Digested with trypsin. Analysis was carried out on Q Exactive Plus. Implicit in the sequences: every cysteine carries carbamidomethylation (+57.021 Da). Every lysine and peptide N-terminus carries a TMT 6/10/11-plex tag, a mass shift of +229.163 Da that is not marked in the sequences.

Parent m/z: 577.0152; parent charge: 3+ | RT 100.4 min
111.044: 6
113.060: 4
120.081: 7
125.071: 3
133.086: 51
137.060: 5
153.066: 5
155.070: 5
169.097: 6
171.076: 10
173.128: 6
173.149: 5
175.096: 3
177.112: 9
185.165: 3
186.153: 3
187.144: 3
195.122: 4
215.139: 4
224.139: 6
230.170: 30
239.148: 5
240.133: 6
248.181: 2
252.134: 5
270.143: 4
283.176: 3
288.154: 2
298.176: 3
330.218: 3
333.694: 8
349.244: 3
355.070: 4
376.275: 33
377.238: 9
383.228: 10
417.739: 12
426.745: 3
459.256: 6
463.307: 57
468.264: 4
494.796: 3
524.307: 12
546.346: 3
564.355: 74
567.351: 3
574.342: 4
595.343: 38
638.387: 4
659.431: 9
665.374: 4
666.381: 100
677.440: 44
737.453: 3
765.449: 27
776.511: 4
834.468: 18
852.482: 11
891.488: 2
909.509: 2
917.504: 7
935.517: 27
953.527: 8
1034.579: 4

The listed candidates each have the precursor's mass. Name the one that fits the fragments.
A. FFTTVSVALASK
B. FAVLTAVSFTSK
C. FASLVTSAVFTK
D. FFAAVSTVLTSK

Option D.

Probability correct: 99%
Marked peaks: 376.28 is y1 | 463.31 is y2 | 564.36 is y3 | 677.44 is y4 | 776.51 is y5 | 377.24 is b1 | 524.31 is b2 | 595.34 is b3 | 666.38 is b4 | 765.45 is b5 | 852.48 is b6 | 953.53 is b7 | 546.35 is y3-H2O | 659.43 is y4-H2O | 330.22 is y4-H2O 2+ | 834.47 is b6-H2O | 935.52 is b7-H2O | 1034.58 is b8-H2O | 349.24 is a1 | 567.35 is a3 | 638.39 is a4 | 737.45 is a5 | 187.14 is int LT-CO | 215.14 is int LT | 270.14 is int VST-H2O | 288.15 is int VST | 120.08 is immonium F | 230.17 is tag ion